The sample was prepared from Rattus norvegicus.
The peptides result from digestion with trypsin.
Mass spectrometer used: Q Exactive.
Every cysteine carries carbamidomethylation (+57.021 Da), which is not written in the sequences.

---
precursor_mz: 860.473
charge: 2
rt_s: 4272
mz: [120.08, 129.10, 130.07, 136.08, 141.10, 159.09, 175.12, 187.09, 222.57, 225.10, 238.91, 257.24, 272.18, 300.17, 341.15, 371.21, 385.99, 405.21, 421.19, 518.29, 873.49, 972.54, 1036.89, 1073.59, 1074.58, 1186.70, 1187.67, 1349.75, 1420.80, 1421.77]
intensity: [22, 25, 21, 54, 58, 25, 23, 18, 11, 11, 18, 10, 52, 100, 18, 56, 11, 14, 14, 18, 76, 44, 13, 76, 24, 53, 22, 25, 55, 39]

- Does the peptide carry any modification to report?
  No modifications to list.

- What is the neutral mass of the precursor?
  Evaluating 2 × (m/z − 1.00728) gives 1718.931 Da.

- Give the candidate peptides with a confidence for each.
  LWAYLTVNQLLTER (confidence 99%)

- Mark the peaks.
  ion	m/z
imm. Y	136.08
imm. W	159.09
y1	175.12
a2	272.18
b2	300.17
b3	371.21
y3	405.21
int(WAY)	421.19
y4	518.29
y7	873.49
y8	972.54
y9	1073.59
y10	1186.70
y11	1349.75
y12	1420.80